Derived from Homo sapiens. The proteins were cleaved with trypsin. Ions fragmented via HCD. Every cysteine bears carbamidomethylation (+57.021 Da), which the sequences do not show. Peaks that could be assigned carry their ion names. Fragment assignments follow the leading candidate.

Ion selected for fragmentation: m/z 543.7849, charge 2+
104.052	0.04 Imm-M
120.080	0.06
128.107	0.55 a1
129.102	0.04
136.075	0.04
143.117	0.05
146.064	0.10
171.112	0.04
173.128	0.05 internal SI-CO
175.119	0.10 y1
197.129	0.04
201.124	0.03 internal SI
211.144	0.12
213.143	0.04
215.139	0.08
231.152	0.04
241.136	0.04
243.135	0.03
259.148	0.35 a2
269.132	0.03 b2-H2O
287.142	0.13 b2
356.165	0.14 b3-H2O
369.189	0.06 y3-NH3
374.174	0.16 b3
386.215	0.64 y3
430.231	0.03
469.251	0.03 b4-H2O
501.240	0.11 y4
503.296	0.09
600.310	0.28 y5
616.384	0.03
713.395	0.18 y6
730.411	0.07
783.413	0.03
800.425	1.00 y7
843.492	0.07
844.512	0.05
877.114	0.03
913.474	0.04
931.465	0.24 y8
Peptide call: (ac)-IMSIVDPNR (confidence 0.99)
Mods: acetylation on the N-terminus; Formula: C46H79N13O15S; Monoisotopic mass: 1085.5539 Da; Matched intensity: 78%; Protein match: Alpha-actinin-1 (ACTN1, P12814); Location: 795-803; Species: Homo sapiens; Measured neutral mass: 1085.555 Da; Stretches of unproven order: P7-N8